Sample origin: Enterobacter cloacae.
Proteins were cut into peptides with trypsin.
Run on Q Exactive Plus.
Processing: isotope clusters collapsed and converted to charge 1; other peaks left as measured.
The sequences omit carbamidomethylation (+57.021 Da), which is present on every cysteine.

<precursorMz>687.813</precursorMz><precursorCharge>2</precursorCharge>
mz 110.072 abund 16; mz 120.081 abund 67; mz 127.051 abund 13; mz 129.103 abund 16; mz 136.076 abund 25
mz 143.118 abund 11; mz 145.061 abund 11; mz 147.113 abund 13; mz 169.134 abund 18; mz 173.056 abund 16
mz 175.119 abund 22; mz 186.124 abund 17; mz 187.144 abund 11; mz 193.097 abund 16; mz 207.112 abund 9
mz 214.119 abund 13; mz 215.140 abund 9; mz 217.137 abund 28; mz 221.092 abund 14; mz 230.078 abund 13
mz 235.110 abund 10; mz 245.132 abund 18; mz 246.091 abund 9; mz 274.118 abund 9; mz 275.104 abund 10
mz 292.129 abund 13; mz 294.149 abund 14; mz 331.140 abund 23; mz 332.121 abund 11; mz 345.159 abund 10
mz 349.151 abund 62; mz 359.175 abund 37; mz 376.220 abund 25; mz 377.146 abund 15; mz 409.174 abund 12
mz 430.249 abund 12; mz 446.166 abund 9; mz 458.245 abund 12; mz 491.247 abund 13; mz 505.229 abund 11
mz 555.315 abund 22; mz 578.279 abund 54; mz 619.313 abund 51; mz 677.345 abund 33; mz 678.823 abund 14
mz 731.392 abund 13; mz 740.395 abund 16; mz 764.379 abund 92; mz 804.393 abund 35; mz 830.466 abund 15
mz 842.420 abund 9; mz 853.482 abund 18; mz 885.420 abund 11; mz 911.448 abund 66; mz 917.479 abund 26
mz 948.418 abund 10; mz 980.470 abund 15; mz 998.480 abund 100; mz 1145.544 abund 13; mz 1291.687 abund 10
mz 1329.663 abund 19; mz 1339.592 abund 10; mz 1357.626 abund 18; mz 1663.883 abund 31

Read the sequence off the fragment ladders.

A neutral mass of 1373.611 Da follows from the precursor at m/z 687.813 with charge 2+.

Beginning at water plus a proton (19.018), read the y ions from the C-terminus:
y1 147.113: +128.095 = K
y3 376.220: +229.107 = tentatively Q + T, order unknown
y4 491.247: +115.027 = D
y5 578.279: +87.032 = S
y6 677.345: +99.066 = V
y7 764.379: +87.034 = S
y8 911.448: +147.069 = F
y9 998.480: +87.032 = S
y10 1145.544: +147.064 = F
Gap from the last y ion to MH+: 229.07 = tentatively D + N, order unknown

Here is the b series, read from the N-terminus and starting from a proton (1.007):
b2 173.056: +172.049 = tentatively D + G, order unknown
b3 230.078: +57.022 = G
b4 377.146: +147.068 = F

Partial sequence: <gap 172.049>GFSFSVSD<gap 229.107>K.

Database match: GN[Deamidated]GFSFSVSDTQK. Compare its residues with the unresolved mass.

172.049 Da is GN[Deamidated], whose residues add up to 172.048.
229.107 Da is TQ, whose residues add up to 229.106.
Whole peptide: calculated 1373.610 Da, measured 1373.611.

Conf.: 0.98
Fragment ions:
120.08 immonium F
129.10 y1-H2O
145.06 a2
147.11 y1
173.06 b2
230.08 b3
274.12 internal-GFS-H2O
292.13 internal-GFS
349.15 a4
376.22 y3
377.15 b4
446.17 b5-H2O
491.25 y4
578.28 y5
677.35 y6
764.38 y7
911.45 y8
980.47 y9-H2O
998.48 y9
1145.54 y10